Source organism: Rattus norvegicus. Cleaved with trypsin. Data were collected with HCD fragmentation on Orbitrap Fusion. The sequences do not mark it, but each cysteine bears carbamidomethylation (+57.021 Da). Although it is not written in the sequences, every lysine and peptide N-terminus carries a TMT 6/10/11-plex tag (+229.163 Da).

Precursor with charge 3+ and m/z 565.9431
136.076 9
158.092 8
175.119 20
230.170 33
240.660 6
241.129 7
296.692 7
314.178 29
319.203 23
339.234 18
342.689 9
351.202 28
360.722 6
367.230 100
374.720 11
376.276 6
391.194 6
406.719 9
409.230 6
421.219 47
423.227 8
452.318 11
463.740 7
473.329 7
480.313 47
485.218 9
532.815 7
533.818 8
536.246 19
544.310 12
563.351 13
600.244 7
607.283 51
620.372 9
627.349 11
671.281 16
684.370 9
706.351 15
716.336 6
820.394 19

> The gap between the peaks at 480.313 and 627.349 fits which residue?
Observed 147.036, residue mass 147.035, matched to methionine (M) with oxidation.

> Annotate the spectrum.
175.119 [y1], 485.218 [y3], 600.244 [y4], 671.281 [y5], 367.230 [b1], 480.313 [b2], 240.660 [b2²⁺], 627.349 [b3], 314.178 [b3²⁺], 684.370 [b4], 342.689 [b4²⁺], 406.719 [b5²⁺], 463.740 [b6²⁺], 158.092 [y1-NH3], 421.219 [y3-CH4SO], 536.246 [y4-CH4SO], 607.283 [y5-CH4SO], 706.351 [y6-CH4SO], 820.394 [y7-CH4SO], 563.351 [b3-CH4SO], 620.372 [b4-CH4SO], 339.234 [a1], 452.318 [a2], 136.076 [Y immonium], 230.170 [cleaved tag]

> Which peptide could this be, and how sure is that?
HIM(ox)GQNVADYM(ox)R
Certainty: 0.99

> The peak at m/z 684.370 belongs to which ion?
It is b4 at m/z 684.370: the first 4 residues (HIMG), charge 1+.

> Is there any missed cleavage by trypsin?
The peptide contains none.

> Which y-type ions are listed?
y1, y3, y4 and y5.